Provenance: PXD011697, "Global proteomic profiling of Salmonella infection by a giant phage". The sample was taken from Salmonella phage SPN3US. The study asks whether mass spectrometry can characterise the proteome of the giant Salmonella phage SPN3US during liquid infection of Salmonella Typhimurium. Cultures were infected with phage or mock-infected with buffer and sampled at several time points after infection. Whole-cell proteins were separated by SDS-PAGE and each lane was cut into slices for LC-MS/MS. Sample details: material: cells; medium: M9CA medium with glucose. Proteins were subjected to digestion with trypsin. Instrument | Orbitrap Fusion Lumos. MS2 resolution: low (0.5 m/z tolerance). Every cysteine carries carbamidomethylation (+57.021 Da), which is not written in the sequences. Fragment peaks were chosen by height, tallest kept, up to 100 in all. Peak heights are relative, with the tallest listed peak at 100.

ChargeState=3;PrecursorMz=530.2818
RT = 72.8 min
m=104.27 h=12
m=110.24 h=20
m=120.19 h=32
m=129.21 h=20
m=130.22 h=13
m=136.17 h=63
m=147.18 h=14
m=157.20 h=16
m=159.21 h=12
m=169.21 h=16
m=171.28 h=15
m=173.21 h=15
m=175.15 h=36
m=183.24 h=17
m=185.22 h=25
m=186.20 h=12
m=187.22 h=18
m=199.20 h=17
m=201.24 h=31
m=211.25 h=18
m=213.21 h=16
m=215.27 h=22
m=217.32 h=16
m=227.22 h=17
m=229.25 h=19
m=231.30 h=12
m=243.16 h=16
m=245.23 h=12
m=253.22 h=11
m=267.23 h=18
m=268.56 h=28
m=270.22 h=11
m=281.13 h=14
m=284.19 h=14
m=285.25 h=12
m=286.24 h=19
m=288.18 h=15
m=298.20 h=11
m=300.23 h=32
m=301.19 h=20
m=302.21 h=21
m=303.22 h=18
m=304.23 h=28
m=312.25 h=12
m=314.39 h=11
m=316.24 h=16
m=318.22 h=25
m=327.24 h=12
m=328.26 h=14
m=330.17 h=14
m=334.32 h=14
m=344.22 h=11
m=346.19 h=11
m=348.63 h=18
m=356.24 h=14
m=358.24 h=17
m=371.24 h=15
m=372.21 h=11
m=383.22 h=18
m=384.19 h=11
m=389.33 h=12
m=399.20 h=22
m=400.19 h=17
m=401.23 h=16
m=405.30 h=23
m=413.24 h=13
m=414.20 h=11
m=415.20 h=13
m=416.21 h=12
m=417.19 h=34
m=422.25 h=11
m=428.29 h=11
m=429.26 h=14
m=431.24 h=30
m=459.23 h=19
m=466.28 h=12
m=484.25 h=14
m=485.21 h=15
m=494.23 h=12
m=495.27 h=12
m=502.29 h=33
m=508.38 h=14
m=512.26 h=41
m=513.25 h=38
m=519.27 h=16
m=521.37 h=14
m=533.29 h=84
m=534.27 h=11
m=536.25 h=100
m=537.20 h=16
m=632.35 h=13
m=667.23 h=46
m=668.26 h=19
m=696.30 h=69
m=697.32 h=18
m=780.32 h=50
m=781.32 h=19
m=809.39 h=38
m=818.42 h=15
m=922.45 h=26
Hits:
  HGPLQYLLMPTYR (confidence 0.99)
Molecular formula: C74H113N19O18S
Calculated mass: 1587.8232 Da
Precursor mass error: +0.3 ppm
Intensity explained: 31%
Bonds covered: 6 of 12
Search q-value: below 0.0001
Precursor neutral mass: 1587.824 Da
Order not shown by the fragments: H1-Q5, P10-Y12
Ion assignments: 536.25 -> y4 | 533.29 -> b5 | 696.30 -> b6 | 136.17 -> immonium Y | 780.32 -> y6 | 667.23 -> y5 | 809.39 -> b7 | 175.15 -> y1 | 922.45 -> b8 | 405.30 -> b7++ or b4 | 781.32 -> y6 iso1 | 668.26 -> y5 iso1 | 697.32 -> b6 iso1 | 348.63 -> b6++ | 267.23 -> b5++ | 537.20 -> y4 iso1 | 534.27 -> b5 iso1